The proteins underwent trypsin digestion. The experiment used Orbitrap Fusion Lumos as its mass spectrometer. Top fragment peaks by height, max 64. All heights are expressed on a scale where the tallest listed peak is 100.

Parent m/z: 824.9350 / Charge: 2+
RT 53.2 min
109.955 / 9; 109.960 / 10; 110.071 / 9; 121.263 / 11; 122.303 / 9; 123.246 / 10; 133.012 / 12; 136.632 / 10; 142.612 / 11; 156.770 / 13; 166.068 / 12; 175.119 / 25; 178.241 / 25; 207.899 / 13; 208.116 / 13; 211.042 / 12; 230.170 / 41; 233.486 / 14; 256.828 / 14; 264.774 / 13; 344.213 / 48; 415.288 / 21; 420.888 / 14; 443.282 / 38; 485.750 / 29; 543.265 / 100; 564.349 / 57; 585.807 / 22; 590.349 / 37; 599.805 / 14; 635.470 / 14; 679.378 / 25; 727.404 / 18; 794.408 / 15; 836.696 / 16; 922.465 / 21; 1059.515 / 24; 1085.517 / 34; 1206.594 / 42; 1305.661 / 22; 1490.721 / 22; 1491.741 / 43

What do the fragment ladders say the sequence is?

The precursor has m/z 824.9350 and charge 2+, which gives a neutral mass of 1647.855 Da.

The y ions, taken from the C-terminus, build up from water plus a proton (19.018):
y1 175.119: +156.101 = R
y 564.349: +389.230 = a gap, not read here
y 679.378: +115.029 = D
y 794.408: +115.030 = D
y 922.465: +128.057 = Q
y 1059.515: +137.050 = H
y 1206.594: +147.079 = F
y 1305.661: +99.067 = V
The last y ion falls 343.20 short of MH+, which corresponds to N with the terminal +229.16

b series from the N-terminal end, starting value H+ (1.007):
b1 344.213: +343.206 = N with the terminal +229.16
b2 443.282: +99.069 = V
b3 590.349: +147.067 = F
b4 727.404: +137.055 = H
b 1085.517: +358.113 = a gap, not read here

Together the steps give [+229.1629]-NVFHQDD[389.230]R, with each open stretch written as its mass.

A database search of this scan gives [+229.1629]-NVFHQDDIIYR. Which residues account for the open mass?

389.230 = IIY (calculated 389.231)
Total: 1647.857 Da calculated, 1647.855 Da from the precursor.

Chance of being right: 0.99
Annotation: H immonium 110.07; y1 175.12; intact tag 230.17; b1 344.21; a2 415.29; b2 443.28; b6^2 485.75; b7^2 543.27; y4 564.35; b3 590.35; b8^2 599.81; y5 679.38; b4 727.40; y6 794.41; y7 922.47; y8 1059.52; b7 1085.52; y9 1206.59; y10 1305.66